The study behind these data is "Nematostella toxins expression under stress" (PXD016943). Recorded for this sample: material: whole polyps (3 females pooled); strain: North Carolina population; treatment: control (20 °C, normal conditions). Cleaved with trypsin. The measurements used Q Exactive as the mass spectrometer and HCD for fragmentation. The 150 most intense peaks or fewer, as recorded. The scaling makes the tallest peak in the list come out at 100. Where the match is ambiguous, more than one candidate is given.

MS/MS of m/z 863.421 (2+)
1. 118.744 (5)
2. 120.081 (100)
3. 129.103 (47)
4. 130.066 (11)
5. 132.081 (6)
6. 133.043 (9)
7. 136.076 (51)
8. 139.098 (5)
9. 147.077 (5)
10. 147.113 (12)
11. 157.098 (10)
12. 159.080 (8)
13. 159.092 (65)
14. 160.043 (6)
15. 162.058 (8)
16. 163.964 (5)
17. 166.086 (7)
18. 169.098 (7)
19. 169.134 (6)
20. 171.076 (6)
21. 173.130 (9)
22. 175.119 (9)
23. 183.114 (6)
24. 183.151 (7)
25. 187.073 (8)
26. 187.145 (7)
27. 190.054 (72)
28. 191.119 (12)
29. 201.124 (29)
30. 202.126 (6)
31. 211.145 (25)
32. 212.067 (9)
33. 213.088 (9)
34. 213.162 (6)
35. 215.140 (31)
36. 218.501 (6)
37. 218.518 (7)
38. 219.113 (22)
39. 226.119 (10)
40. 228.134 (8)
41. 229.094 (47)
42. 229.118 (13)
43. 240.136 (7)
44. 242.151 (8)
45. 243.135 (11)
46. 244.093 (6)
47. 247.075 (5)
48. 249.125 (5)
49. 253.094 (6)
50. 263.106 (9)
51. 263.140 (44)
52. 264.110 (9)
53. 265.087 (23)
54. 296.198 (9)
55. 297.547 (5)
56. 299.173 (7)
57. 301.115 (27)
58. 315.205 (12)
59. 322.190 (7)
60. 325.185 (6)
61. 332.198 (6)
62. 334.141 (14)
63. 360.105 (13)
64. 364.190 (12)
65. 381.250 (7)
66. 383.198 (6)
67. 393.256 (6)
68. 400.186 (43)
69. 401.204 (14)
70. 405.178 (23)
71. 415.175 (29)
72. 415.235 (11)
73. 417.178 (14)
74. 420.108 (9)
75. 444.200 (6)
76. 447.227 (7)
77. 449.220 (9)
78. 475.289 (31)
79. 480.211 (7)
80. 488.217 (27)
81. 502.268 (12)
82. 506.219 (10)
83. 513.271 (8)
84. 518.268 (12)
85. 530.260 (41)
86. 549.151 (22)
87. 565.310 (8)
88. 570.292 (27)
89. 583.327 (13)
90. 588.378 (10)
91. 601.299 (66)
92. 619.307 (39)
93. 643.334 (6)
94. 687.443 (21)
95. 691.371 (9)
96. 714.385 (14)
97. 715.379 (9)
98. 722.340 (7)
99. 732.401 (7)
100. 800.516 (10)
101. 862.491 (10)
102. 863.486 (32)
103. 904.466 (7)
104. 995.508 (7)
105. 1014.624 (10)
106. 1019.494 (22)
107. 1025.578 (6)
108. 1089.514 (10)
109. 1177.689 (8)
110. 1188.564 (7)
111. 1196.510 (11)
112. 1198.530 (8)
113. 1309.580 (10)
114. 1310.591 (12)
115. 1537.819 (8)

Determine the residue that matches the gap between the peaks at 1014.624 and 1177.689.
The gap amounts to 163.065; the matching residue is tyrosine (Y) at residue mass 163.063.

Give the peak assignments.
m/z 129.103: y1-H2O+
m/z 136.076: Y immonium
m/z 147.113: y1+
m/z 162.058: a1+
m/z 190.054: b1+
m/z 420.108: b3+
m/z 475.289: y5+
m/z 549.151: b4+
m/z 588.378: y6+
m/z 687.443: y7+
m/z 1014.624: y10+
m/z 1177.689: y11+

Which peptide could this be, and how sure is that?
{"[Acetyl]-M[Oxidation]DDEYDVIVLGTGLK": "99%"}

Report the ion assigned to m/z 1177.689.
m/z 1177.689, ion y11+, the last 11 residues (YDVIVLGTGLK), charge 1+.

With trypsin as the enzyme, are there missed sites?
There are none.